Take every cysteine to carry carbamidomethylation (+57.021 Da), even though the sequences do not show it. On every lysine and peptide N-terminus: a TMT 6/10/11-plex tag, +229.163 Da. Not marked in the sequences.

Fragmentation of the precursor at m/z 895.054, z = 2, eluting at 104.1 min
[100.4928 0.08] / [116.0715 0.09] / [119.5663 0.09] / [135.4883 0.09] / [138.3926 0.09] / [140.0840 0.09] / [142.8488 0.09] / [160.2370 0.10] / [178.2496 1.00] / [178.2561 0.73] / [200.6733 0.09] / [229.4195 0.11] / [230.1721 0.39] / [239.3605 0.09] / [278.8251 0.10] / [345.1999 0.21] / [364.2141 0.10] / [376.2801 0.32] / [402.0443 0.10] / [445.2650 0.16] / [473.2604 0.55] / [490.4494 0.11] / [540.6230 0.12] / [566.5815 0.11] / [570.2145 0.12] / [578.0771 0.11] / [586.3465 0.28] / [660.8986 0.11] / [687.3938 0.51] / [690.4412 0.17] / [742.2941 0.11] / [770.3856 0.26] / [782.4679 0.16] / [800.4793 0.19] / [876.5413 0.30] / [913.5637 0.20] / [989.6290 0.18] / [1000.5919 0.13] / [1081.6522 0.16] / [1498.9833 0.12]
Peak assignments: 376.2801 [y(1) +K]; 690.4412 [y(4) +SNL]; 876.5413 [y(6) +SV]; 989.6290 [y(7) +L]; 345.1999 [b(1) +D]; 473.2604 [b(2) +Q]; 586.3465 [b(3) +I]; 687.3938 [b(4) +T]; 800.4793 [b(5) +I]; 913.5637 [b(6) +L]; 1000.5919 [b(7) +S]; 782.4679 [b(5)-H2O]; 1081.6522 [b(8)-H2O]; 445.2650 [a(2)]; 230.1721 [cleaved tag]
Top candidate: DQITILSVSNLK (very high)
Elemental formula: C74[13C]8H143N17[15N]2O24
Source protein: Glycosyl transferase group 1 (Dhaf_4495, B8FWJ8)
Position in protein: 214-225
Order taken from the database: S9-L11

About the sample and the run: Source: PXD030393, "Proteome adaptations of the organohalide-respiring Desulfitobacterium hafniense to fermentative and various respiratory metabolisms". Source species: Desulfitobacterium hafniense DCB-2. Experimental condition: strain: DCB-2; material: cells; extract: OFF-Gel peptide fraction; fraction: 06. Digestion was done with trypsin. Acquisition details: instrument Orbitrap Fusion Lumos, fragmentation HCD.